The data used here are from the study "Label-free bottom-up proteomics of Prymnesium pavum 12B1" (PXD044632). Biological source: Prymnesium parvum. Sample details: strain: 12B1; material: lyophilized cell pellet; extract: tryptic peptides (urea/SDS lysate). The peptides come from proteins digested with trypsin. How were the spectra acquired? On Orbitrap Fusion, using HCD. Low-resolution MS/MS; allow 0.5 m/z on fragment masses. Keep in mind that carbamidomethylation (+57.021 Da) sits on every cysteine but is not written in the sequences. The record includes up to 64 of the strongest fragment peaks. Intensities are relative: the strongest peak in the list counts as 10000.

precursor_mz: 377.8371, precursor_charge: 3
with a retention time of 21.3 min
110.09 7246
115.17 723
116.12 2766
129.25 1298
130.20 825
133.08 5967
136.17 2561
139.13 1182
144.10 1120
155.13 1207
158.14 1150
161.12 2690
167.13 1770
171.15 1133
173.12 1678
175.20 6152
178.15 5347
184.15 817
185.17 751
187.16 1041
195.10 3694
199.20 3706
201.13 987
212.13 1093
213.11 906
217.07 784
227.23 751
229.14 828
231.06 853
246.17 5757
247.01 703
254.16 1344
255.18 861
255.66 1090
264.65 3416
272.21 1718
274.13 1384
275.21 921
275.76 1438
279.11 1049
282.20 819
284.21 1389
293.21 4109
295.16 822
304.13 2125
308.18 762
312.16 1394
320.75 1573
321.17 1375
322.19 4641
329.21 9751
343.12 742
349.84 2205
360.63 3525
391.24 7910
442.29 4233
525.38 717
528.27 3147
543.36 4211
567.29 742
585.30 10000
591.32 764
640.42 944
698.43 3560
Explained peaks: {"H immonium": 110.09, "a1": 133.08, "y1-NH3": 158.14, "y1": 175.20, "y4 2+": 264.65, "b4 2+": 274.13, "y5 2+": 293.21, "y2": 304.13, "b2": 321.17, "y6 2+": 349.84, "y3": 391.24, "y4": 528.27, "y5-H2O": 567.29, "y5": 585.30, "y6": 698.43}
Top candidate: CCLIGHSER
Confidence: confident, 99%
Also possible: none close
Modifications: only the fixed ones; Formula: C44H74N16O15S2; Precursor error: -5.8 ppm; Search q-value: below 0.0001; Measured neutral mass: 1130.489 Da